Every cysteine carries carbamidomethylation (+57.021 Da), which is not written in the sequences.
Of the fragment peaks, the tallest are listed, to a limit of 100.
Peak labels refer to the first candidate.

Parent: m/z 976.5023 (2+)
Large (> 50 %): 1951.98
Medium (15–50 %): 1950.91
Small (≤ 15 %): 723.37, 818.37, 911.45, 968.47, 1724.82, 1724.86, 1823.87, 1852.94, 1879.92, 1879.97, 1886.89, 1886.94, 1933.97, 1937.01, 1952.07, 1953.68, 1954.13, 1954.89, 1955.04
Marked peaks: y14 (1724.82), y15 +K (1852.94), precursor (1951.98)
Leading candidate: VKPNIYNENIDYDKAR, probability 0.60
Measured neutral mass: 1950.990 Da

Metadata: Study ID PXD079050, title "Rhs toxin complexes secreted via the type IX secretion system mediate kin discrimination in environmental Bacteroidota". The sample originates from Chryseobacterium nematophagum. Experimental condition: material: culture supernatant (secreted proteins); time: overnight culture; extract: TCA precipitation. Proteins were proteolysed with trypsin. The instrument used was timsTOF HT.